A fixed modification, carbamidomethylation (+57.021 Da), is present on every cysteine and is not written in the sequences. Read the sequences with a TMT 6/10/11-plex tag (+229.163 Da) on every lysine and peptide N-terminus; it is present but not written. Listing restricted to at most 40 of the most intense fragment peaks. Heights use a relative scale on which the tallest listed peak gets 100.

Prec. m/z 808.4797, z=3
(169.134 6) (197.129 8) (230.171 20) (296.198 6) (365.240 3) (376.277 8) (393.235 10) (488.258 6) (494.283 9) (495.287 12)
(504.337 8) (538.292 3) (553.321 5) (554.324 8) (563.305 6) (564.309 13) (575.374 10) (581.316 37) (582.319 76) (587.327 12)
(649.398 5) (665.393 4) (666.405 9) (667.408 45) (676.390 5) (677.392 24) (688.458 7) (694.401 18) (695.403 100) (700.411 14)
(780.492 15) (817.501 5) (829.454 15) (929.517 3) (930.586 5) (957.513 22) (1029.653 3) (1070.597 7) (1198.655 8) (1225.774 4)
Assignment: EEVLEQIQPVVLELAQK
Confidence: 99%
Modifications: only the fixed ones; Monoisotopic mass: 2422.4089 Da; Precursor error: +3.5 ppm; Source protein: Cell division protein (Dhaf_2994, B8FYU4); Organism: Desulfitobacterium hafniense; Observed mass: 2422.417 Da; Residues whose order the peaks leave open: E1-E2, P9-V10
Annotated peaks: 376.277 y_1, 504.337 y_2, 575.374 y_3, 688.458 y_4, 817.501 y_5, 930.586 y_6, 1029.653 y_7, 1225.774 y_9, 488.258 b_2, 587.327 b_3, 700.411 b_4, 829.454 b_5, 957.513 b_6, 1070.597 b_7, 1198.655 b_8, 929.517 a_6, 296.198 int. PVV, 230.171 whole tag

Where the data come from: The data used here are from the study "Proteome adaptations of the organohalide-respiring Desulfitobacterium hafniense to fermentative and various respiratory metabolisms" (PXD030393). Sample source (organism): Desulfitobacterium hafniense DCB-2. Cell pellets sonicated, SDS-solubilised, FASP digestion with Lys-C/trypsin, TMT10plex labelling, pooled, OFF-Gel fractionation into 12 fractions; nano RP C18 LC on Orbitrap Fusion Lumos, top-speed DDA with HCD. Recorded for this sample: strain: DCB-2; material: cells; extract: OFF-Gel peptide fraction; fraction: 01. Digestion was done with trypsin. Acquisition: HCD on Orbitrap Fusion Lumos.